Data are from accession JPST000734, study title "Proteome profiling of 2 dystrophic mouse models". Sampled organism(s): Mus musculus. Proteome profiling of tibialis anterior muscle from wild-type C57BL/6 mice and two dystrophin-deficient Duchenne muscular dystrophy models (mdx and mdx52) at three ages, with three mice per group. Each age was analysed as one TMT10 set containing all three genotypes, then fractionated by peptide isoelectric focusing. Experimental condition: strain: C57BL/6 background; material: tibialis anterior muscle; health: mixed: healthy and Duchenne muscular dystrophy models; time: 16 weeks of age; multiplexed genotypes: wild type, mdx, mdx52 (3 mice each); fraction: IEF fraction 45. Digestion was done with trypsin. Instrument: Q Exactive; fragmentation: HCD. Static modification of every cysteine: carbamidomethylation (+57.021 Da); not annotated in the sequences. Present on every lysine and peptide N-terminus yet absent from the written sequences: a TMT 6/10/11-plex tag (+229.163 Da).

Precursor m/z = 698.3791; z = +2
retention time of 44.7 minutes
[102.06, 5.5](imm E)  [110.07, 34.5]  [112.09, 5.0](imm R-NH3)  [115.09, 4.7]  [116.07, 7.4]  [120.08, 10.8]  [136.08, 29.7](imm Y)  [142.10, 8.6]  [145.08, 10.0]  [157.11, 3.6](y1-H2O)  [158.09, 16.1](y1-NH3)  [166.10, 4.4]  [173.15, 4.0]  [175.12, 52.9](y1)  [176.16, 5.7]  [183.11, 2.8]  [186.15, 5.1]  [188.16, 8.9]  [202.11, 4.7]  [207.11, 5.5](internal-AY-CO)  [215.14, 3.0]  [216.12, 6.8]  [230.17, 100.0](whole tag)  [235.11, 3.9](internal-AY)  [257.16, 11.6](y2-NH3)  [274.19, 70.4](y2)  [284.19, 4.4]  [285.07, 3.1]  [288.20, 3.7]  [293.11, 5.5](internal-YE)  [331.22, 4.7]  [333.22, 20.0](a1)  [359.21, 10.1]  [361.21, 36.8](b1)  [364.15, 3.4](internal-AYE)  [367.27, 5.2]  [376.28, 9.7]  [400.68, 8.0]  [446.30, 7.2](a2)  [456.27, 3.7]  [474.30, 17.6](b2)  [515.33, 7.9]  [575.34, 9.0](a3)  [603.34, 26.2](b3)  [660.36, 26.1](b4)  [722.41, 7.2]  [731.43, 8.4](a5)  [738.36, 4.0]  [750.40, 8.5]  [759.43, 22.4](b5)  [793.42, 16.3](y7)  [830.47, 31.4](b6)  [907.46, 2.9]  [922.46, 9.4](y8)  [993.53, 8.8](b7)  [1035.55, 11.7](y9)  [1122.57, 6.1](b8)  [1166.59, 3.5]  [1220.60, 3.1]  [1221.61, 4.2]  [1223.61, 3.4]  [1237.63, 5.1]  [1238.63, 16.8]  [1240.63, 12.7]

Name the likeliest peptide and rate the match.
MIEGVAYEVR
Estimated confidence: almost certain

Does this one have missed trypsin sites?
Count: 0.

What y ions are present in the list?
y1, y2, y7, y8 and y9.